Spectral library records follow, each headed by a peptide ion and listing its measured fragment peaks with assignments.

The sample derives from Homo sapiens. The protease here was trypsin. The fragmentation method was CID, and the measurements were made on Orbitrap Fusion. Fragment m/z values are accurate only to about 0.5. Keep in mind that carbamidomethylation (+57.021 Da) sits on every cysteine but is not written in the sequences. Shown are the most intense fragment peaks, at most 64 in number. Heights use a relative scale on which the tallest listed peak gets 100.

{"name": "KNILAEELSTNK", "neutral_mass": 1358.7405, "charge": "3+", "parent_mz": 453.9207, "peaks": [[243.05, 14, "b2 or y2-H2O"], [251.29, 48], [256.89, 15], [308.45, 17], [328.29, 13, "a3"], [339.72, 18], [355.96, 30], [357.11, 34], [359.66, 14], [365.30, 41], [370.88, 17], [380.63, 21], [391.16, 17], [393.08, 21], [405.16, 15], [416.13, 16], [419.17, 13], [422.38, 20], [436.97, 15], [447.58, 100], [448.32, 38, "precursor-H2O+++"], [449.27, 64, "y4"], [450.30, 33], [458.25, 27], [469.15, 35, "b4"], [497.50, 17], [506.44, 14], [514.11, 32], [517.77, 22], [522.82, 65], [527.45, 16], [535.12, 27], [540.38, 27, "b5"], [544.08, 50], [551.52, 14], [562.49, 14, "y5"], [563.38, 19], [571.66, 18], [572.52, 22], [573.43, 30], [578.60, 14], [593.18, 22], [593.94, 16], [612.38, 23], [615.97, 19], [622.88, 14], [626.67, 16], [670.55, 17], [671.46, 21], [673.46, 28], [692.43, 22], [781.41, 17], [787.35, 25], [799.44, 31], [812.06, 14], [861.78, 17], [945.64, 22], [998.73, 24, "b9"], [1020.92, 17], [1088.97, 24], [1110.47, 17], [1118.94, 14], [1156.45, 16], [1266.85, 23]]}
Estimated probability: 0.95